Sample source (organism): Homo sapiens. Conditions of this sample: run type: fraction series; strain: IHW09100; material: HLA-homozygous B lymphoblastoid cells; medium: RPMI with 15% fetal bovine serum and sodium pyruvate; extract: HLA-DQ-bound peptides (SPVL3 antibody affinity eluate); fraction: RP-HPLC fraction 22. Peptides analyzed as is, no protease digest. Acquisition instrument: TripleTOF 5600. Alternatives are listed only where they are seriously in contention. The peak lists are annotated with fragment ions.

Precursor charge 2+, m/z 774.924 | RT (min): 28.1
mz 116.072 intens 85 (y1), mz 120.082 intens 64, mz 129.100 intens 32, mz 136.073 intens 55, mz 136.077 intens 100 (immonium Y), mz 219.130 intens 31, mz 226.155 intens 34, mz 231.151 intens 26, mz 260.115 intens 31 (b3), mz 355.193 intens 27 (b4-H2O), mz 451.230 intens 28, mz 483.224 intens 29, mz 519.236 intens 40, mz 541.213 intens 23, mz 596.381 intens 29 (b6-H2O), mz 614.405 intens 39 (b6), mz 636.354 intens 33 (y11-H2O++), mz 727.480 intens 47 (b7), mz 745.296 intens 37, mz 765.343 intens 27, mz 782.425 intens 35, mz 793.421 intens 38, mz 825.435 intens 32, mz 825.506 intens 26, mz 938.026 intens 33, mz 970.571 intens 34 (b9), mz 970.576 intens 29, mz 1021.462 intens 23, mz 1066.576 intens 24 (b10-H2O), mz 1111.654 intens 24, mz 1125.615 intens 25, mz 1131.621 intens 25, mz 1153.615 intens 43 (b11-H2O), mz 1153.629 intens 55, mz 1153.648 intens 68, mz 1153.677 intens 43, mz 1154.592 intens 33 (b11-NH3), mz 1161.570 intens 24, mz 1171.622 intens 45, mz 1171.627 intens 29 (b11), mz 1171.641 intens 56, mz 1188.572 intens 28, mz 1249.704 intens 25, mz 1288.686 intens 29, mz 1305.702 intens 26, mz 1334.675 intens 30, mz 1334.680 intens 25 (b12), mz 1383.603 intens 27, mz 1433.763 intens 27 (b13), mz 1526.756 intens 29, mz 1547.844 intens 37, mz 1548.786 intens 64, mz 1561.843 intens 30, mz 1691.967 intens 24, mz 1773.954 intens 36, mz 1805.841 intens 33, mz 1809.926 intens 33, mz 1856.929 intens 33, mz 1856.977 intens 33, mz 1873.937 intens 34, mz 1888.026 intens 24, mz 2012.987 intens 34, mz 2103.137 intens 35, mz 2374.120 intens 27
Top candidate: TGTIKLLNENSYVP
Confidence in the match: very strong, 99%
Other possibilities: -
Modified residues: none
Cleavages seen: 7 of 13
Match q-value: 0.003
Observed mass: 1547.833 Da
Order not fixed by the main ion series: T1-T3, I4-L6, N8-E9, N10-S11